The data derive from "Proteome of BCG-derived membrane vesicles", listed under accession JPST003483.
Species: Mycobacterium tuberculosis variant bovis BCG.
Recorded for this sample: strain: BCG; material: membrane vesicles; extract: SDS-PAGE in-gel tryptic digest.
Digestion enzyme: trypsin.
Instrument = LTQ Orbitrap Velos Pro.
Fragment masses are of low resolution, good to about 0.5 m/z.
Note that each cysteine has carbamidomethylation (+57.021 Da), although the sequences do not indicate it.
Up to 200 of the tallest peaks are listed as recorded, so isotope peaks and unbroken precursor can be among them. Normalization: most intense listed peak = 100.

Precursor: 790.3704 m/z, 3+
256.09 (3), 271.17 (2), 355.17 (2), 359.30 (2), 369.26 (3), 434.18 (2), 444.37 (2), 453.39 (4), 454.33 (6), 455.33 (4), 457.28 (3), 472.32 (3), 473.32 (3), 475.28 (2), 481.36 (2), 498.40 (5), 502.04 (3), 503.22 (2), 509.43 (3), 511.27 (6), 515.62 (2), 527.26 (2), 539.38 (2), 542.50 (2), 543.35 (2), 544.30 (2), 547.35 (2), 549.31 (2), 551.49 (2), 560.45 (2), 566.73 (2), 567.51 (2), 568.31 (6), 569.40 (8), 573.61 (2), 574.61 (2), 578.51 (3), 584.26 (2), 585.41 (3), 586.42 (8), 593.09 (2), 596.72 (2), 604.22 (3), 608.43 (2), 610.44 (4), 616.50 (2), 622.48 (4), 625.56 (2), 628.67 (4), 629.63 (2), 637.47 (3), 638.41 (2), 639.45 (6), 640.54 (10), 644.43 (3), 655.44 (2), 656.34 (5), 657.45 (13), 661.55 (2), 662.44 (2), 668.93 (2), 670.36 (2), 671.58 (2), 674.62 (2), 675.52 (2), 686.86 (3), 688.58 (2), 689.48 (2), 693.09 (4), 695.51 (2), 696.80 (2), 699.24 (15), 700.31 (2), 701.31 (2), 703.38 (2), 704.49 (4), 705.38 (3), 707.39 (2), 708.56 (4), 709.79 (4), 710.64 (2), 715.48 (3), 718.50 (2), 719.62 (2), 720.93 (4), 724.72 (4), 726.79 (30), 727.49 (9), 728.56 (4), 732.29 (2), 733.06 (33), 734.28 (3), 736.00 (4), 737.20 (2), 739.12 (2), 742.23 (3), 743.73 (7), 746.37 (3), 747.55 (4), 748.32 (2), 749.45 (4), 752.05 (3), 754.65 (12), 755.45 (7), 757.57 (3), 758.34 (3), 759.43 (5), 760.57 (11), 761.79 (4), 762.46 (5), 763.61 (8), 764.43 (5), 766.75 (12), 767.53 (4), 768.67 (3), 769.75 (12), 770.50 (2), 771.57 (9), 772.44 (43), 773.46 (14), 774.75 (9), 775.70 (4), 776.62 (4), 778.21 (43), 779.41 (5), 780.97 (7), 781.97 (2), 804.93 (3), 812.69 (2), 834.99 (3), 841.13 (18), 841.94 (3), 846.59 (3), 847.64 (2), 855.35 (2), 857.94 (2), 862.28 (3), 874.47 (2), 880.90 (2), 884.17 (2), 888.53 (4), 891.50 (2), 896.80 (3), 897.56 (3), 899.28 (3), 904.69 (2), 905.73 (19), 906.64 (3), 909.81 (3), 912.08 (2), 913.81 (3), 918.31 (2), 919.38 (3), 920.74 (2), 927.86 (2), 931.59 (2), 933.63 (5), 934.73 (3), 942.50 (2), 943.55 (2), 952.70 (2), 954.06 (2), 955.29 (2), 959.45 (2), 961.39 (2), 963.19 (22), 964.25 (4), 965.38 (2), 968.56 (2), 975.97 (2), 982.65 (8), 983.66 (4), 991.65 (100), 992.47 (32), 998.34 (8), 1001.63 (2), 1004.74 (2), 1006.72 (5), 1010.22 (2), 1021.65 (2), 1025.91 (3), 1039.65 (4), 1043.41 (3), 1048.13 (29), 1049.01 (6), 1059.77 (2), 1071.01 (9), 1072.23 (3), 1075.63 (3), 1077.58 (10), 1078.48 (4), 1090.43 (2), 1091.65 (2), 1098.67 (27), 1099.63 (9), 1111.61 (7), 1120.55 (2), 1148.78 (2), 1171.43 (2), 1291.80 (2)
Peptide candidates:
#1 ATTIGDEDRNFAGSCYVHVQK via the M+1 peak	85%
#2 none of these	15%
Modifications: only the fixed ones
Elemental formula: C100H154N30O35S
Matched intensity: 32%
Protein: Dye-decolorizing peroxidase (dyp, I6Y4U9)
Observed mass: 2368.089 Da (M+1 peak)
Identified fragments:
511.27	y4
610.44	y5
1077.58	y9
841.13	y14 2+
905.73	y15 2+
963.19	y16 2+
991.65	y17 2+
1048.13	y18 2+
699.24	y18 3+
1098.67	y19 2+
733.06	y19 3+
766.75	y20 3+
959.45	b9
998.34	b18 2+
726.79	y19-H2O 3+
760.57	y20-H2O 3+
1078.48	y9 isotope